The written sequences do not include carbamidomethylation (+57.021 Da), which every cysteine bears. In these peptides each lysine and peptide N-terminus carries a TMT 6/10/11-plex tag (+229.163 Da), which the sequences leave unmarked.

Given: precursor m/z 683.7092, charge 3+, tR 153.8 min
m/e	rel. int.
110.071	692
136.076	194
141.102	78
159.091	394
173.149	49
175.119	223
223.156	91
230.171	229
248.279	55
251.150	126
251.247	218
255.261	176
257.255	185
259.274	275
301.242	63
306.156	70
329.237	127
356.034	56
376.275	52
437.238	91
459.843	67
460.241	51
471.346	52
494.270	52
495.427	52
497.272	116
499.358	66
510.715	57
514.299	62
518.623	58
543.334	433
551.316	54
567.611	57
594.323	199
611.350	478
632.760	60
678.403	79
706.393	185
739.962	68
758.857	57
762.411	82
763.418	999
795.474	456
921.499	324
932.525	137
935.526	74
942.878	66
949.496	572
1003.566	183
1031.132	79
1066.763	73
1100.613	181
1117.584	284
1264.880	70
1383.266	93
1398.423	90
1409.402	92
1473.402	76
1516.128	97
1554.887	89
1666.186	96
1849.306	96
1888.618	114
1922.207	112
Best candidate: VVDYGWPAHLAPPLER - confident
PTMs: only the fixed ones
Formula: C94[13C]4H146N23[15N]O24
Calculated monoisotopic mass: 2048.1046 Da
Cleavages seen: 11 of 15
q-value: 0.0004
Protein's organism: Mytilus galloprovincialis
Observed mass: 2048.106 Da
Residues the ladder does not order: V2-D3, L10-A11, P13-E15
Ion assignments: 110.07 [Imm-H] | 136.08 [Imm-Y] | 159.09 [Imm-W] | 175.12 [y1+] | 223.16 [internal HL-CO] | 230.17 [intact tag] | 251.15 [internal HL] | 301.24 [a1+] | 306.16 [internal PAH] | 329.24 [b1+] | 437.24 [internal PPLE] | 497.27 [y4-NH3+] | 514.30 [y4+] | 543.33 [b3+] | 594.32 [y5-NH3+] | 611.35 [y5+] | 678.40 [a4+] | 706.39 [b4+] | 763.42 [b5+] | 795.47 [y7+] | 921.50 [a6+] | 932.53 [y8+] | 949.50 [b6+] | 1003.57 [y9+] | 1100.61 [y10+] | 1117.58 [b8+]

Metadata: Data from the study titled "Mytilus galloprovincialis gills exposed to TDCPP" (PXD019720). Sample from Mytilus galloprovincialis. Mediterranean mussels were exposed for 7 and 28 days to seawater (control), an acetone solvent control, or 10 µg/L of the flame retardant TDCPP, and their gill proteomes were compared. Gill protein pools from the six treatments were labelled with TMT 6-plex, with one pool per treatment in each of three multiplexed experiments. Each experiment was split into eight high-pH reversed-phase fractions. Digestion was done with trypsin. The mass spectrometer used for acquisition was LTQ Orbitrap Elite.